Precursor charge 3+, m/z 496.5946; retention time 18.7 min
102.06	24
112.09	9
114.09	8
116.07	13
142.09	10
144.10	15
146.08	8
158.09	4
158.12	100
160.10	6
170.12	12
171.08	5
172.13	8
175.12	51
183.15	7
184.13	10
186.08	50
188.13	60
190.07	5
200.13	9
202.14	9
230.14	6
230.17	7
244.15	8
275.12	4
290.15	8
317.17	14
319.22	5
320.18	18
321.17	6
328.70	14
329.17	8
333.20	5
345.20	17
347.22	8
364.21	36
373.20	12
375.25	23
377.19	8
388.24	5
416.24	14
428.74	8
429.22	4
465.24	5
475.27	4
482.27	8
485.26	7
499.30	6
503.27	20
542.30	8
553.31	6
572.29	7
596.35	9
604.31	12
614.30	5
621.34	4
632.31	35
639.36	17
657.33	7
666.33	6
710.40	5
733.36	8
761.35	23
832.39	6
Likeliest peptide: (tmt)-DASEEAPLRDR
Probability: 0.99
Modified residues: a TMT 6/10/11-plex tag on the N-terminus
Calculated monoisotopic mass: 1486.7579 Da
Precursor error: +2.7 ppm
Explained intensity: 45%
Bonds covered: 8 of 10
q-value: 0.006
Neutral mass: 1486.762 Da
Cleavage: one end was not made by the enzyme
Peak annotations: 102.06 (Imm-E); 112.09 (Imm-R-NH3); 158.09 (y1-NH3); 175.12 (y1); 230.17 (tag ion); 290.15 (y2); 320.18 (y5-NH3 2+); 328.70 (y5 2+); 345.20 (b1); 364.21 (y6 2+); 388.24 (a2); 416.24 (b2); 428.74 (y7 2+); 429.22 (y3-NH3); 475.27 (a3); 482.27 (internal PLRD); 485.26 (b3-H2O); 503.27 (b3); 542.30 (y4-NH3); 572.29 (y10 2+); 604.31 (a4); 614.30 (b4-H2O); 632.31 (b4); 639.36 (y5-NH3); 657.33 (b10 2+); 710.40 (y6-NH3); 733.36 (a5); 761.35 (b5); 832.39 (b6)

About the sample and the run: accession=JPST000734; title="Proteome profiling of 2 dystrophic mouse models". The sample under study is from Mus musculus. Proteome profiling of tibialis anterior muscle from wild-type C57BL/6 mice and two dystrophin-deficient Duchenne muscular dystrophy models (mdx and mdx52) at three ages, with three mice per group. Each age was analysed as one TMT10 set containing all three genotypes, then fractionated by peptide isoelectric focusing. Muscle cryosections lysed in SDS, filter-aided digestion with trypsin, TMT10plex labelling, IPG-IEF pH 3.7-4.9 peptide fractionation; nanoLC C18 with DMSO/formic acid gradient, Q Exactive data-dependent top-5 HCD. Conditions of this sample: strain: C57BL/6 background; material: tibialis anterior muscle; health: mixed: healthy and Duchenne muscular dystrophy models; time: 80 weeks of age; multiplexed genotypes: wild type, mdx, mdx52 (3 mice each); fraction: IEF fraction 31. Digestion enzyme: trypsin. Which instrument and fragmentation? Q Exactive and HCD.